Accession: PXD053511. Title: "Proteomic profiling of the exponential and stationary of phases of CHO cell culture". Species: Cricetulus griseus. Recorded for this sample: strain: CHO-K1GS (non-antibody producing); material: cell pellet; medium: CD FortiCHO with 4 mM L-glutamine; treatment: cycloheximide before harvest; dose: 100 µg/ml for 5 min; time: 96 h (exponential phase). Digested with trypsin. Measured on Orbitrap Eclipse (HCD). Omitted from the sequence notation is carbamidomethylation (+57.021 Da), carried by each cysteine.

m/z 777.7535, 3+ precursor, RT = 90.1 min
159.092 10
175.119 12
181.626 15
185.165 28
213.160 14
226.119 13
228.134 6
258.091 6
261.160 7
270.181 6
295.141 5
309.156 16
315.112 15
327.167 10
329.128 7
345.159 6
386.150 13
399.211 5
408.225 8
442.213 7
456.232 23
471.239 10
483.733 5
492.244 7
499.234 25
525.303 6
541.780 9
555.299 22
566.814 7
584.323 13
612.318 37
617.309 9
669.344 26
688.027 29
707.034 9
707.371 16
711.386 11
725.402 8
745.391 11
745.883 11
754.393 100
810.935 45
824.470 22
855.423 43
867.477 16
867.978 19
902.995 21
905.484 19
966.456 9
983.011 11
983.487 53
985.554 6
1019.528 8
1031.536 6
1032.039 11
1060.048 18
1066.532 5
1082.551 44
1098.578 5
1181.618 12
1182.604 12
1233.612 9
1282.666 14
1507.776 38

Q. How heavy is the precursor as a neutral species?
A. (m/z − 1.00728) × 3 = 2330.239 Da.

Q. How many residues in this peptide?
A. A total of 21 residues.

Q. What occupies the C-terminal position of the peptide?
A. Arginine, symbol R.

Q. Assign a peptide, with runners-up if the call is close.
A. VLGPCALLPQTVVQWNVGSHR - confident, 99%

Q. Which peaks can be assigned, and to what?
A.
* 159.092 = imm(W)
* 175.119 = y1
* 185.165 = a2
* 213.160 = b2
* 226.119 = int. PQ
* 228.134 = int. VQ
* 258.091 = int. PC
* 270.181 = b3
* 309.156 = int. PQT-H2O
* 315.112 = int. GPC
* 327.167 = int. PQT
* 329.128 = int. PCA
* 345.159 = int. CAL
* 386.150 = int. GPCA
* 399.211 = y3
* 442.213 = int. PCAL
* 456.232 = y4
* 483.733 = y8-NH3²⁺
* 492.244 = y8²⁺
* 525.303 = int. PQTVV
* 541.780 = y9²⁺
* 555.299 = y5
* 669.344 = y6
* 688.027 = y18³⁺
* 707.034 = y19³⁺
* 707.371 = y19³⁺ M+1
* 711.386 = b7
* 745.391 = y13-H2O²⁺
* 745.883 = y13-NH3²⁺
* 754.393 = y13²⁺
* 810.935 = y14²⁺
* 824.470 = b8
* 855.423 = y7
* 867.477 = y15²⁺
* 867.978 = y15²⁺ M+1
* 902.995 = y16²⁺
* 966.456 = y8-NH3
* 983.011 = y17²⁺
* 983.487 = y8
* 1031.536 = y18²⁺
* 1032.039 = y18²⁺ M+1
* 1060.048 = y19²⁺
* 1082.551 = y9
* 1181.618 = y10
* 1282.666 = y11
* 1507.776 = y13